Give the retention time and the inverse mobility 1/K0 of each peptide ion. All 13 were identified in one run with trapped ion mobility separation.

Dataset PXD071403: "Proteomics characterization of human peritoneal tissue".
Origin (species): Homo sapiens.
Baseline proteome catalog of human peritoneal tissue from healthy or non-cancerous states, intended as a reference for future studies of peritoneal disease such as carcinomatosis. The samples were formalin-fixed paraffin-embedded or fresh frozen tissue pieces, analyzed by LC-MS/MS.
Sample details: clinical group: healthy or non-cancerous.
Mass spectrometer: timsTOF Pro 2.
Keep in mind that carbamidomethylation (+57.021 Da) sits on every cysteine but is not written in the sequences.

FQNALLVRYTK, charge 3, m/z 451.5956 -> 1/K0 0.760, RT 19.1 min
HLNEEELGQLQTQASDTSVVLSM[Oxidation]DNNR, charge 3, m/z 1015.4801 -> 1/K0 1.017, RT 26.1 min
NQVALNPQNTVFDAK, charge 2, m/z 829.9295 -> 1/K0 1.041, RT 21.4 min
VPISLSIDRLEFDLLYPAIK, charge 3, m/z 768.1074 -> 1/K0 0.925, RT 40.1 min
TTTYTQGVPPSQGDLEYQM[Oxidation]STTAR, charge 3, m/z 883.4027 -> 1/K0 0.940, RT 17.2 min
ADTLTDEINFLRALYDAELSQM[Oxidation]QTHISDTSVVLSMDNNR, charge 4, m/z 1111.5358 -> 1/K0 1.065, RT 41.7 min
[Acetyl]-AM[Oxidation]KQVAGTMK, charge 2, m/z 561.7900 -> 1/K0 0.886, RT 12.7 min
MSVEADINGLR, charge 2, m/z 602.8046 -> 1/K0 0.889, RT 22.2 min
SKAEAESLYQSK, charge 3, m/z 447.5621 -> 1/K0 0.766, RT 7.6 min
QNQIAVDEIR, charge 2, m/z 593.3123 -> 1/K0 0.893, RT 14.6 min
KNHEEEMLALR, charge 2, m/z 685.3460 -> 1/K0 0.944, RT 11.7 min
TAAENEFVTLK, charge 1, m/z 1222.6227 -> 1/K0 1.496, RT 18.7 min
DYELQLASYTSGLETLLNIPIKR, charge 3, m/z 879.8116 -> 1/K0 1.048, RT 41.7 min